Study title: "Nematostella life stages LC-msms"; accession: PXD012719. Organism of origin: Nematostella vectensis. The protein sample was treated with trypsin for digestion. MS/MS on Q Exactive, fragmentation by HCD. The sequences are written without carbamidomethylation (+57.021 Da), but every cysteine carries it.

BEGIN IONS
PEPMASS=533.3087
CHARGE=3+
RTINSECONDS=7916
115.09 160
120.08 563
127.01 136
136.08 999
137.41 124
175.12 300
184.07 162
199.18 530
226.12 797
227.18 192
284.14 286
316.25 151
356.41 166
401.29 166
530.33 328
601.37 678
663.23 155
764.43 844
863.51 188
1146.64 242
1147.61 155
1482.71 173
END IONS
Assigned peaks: {"175.12": "y1 +R", "401.29": "y3 +LL", "530.33": "y4 +E", "601.37": "y5 +A", "764.43": "y6 +Y", "863.51": "y7 +V", "1146.64": "y9 +PW", "227.18": "b2 +LL", "199.18": "a2", "226.12": "int(PQ)", "284.14": "int(PW)", "136.08": "immonium Y"}
Leading candidate: LLPQPWVYAELLR (very strong, 99%)
Mods: none; Formula: C78H120N18O18; Intensity explained: 74%; Source protein: Pentatricopeptide repeat-containing protein (NEMVEDRAFT_v1g245296, A7SHF8); Residues: 78-90; Organism: Nematostella vectensis